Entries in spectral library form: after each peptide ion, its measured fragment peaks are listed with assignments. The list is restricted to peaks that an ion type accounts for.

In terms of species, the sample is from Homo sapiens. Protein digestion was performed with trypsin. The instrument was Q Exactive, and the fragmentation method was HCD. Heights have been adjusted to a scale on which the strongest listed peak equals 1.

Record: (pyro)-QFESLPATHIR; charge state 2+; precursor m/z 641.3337
<102.056, 0.123> (immonium E),
<120.081, 0.091> (immonium F),
<175.119, 0.158> (y1),
<231.113, 0.173> (a2),
<259.108, 0.219> (b2),
<347.704, 0.244> (y6(2+)),
<388.152, 0.146> (b3),
<457.172, 0.125> (b4-18),
<475.183, 0.091> (b4),
<597.344, 0.085> (y5),
<694.398, 1.000> (y6),
<894.510, 0.110> (y8)
How sure: very strong

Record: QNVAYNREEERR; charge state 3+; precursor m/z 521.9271
<112.087, 0.094> (immonium R-17),
<136.076, 0.210> (immonium Y),
<157.109, 0.086> (y1-18),
<158.093, 0.079> (y1-17),
<175.119, 0.487> (y1),
<225.099, 0.108> (b2-18),
<226.082, 0.088> (b2-17),
<230.635, 0.139> (y3(2+)),
<325.151, 0.096> (b3-17),
<423.709, 0.406> (b7(2+)),
<486.235, 0.111> (y7-17(2+)),
<515.924, 0.391> (precursor-18(3+)),
<516.254, 1.000> (precursor-17(3+)),
<567.769, 0.166> (y8-17(2+)),
<576.280, 0.156> (b5),
<602.790, 0.090> (y9-18(2+)),
<603.290, 0.136> (y9-17(2+)),
<611.803, 0.310> (y9(2+)),
<652.824, 0.114> (y10-17(2+)),
<661.334, 0.238> (y10(2+)),
<695.334, 0.072> (b11(2+)),
<718.352, 0.123> (y5),
<846.415, 0.158> (b7)
How sure: very strong

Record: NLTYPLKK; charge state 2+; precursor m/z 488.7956
<129.102, 0.573> (y1-18),
<130.087, 0.102> (y1-17),
<136.076, 0.238> (immonium Y),
<147.113, 0.230> (y1),
<183.149, 0.095> (int(PL-28)),
<187.144, 0.038> (int(LT-28)),
<197.129, 0.036> (int(LT-18)),
<200.140, 1.000> (a2),
<211.144, 0.090> (int(PL)),
<215.139, 0.038> (int(LT)),
<228.135, 0.199> (b2),
<237.124, 0.080> (int(TY-28)),
<242.187, 0.036> (int(LK)),
<257.198, 0.049> (y2-18),
<265.118, 0.052> (int(TY)),
<275.208, 0.180> (y2),
<311.171, 0.068> (b3-18),
<329.183, 0.036> (b3),
<339.239, 0.207> (int(PLK)),
<374.206, 0.042> (int(YPL)),
<431.771, 0.033> (y7(2+)),
<467.337, 0.047> (y4-18),
<485.345, 0.487> (y4),
<502.300, 0.044> (int(YPLK)),
<648.409, 0.225> (y5),
<749.455, 0.469> (y6)
How sure: very strong

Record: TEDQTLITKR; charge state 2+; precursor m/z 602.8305
<84.045, 0.287> (immonium E-18),
<84.081, 0.313> (immonium K-17),
<86.097, 0.531> (immonium L/I),
<101.071, 0.299> (immonium Q),
<102.055, 0.185> (immonium E),
<158.093, 0.089> (y1-17),
<175.119, 0.698> (y1),
<203.103, 1.000> (a2),
<213.088, 0.092> (b2-18),
<231.098, 0.708> (b2),
<244.094, 0.129> (int(DQ)),
<245.077, 0.073> (int(ED)),
<303.215, 0.078> (y2),
<328.114, 0.083> (b3-18),
<346.125, 0.214> (b3),
<404.261, 0.389> (y3),
<421.269, 0.159> (y7-18(2+)),
<421.758, 0.188> (y7-17(2+)),
<487.785, 0.241> (y8(2+)),
<517.347, 0.424> (y4),
<543.306, 0.106> (y9-18(2+)),
<552.312, 0.110> (y9(2+)),
<593.823, 0.127> (precursor-18(2+)),
<630.429, 0.405> (y5),
<731.481, 0.602> (y6),
<842.514, 0.078> (y7-17),
<859.531, 0.246> (y7),
<957.535, 0.115> (y8-17),
<974.565, 0.673> (y8),
<1103.610, 0.077> (y9)
How sure: very strong

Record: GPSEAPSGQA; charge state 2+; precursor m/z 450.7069
<70.066, 1.000> (immonium P),
<84.045, 0.730> (immonium E-18),
<90.055, 0.563> (y1),
<101.071, 0.519> (immonium Q),
<127.087, 0.349> (a2),
<155.082, 0.383> (b2),
<200.103, 0.333> (y2-18),
<201.087, 0.586> (y2-17),
<218.114, 0.095> (y2),
<224.103, 0.232> (b3-18),
<242.113, 0.222> (b3),
<258.108, 0.229> (y3-17),
<275.135, 0.091> (y3),
<353.145, 0.150> (b4-18),
<371.159, 0.168> (b4),
<385.172, 0.144> (int(PSEA)),
<414.201, 0.139> (a5),
<424.184, 0.246> (b5-18),
<441.207, 0.095> (y5-18),
<442.193, 0.345> (b5),
<459.221, 0.145> (y5),
<626.272, 0.084> (b7)
How sure: very strong